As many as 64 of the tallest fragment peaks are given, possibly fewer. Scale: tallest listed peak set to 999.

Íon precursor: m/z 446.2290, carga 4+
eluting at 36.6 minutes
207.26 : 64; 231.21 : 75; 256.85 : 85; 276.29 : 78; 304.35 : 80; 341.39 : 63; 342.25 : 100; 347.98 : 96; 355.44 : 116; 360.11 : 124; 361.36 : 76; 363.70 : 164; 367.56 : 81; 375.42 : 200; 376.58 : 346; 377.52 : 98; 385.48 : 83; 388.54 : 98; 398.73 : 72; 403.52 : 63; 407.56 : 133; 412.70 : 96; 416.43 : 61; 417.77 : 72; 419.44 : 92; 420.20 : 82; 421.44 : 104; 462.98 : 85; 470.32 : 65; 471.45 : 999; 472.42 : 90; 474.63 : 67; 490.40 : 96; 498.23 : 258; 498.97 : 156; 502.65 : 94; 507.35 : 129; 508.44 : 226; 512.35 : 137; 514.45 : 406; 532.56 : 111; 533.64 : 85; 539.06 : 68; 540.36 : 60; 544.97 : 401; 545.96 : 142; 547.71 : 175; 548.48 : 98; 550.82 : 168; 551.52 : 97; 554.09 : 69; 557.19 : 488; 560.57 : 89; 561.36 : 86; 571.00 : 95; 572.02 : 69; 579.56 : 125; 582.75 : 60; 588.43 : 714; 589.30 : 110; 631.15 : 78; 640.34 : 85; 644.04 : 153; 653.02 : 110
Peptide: LKHVESFGDQEHVTR - near certain
Modified residues: none
Formula: C77H120N24O25
Error: +0.7 ppm
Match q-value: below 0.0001
Taxon: Bos taurus
Measured neutral mass: 1780.887 Da
Order taken from the database: H3-V4, G8-D9, Q10-E11, H12-V13, T14-R15
Peak annotations:
- y(8)²⁺, 471.45
- y(10)²⁺, 588.43
- y(14)³⁺, 557.19
- y(13)³⁺, 514.45
- y(9)²⁺, 544.97
- y(4), 512.35
- b(9)²⁺, 507.35
- y(11)²⁺, 653.02
- b(7)²⁺, 421.44
- b(5)²⁺, 304.35
- y(2), 276.29

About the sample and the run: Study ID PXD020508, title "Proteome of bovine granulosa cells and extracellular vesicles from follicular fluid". The biological material was derived from Bos taurus. Recorded for this sample: material: granulosa cells; setting: small antral follicles 3-6 mm; extract: SDS-PAGE 10 bands, in-gel trypsin digest. Proteolysis was carried out with trypsin. Data acquired on LTQ Orbitrap Velos. The fragment scans are low resolution (about ±0.5 m/z).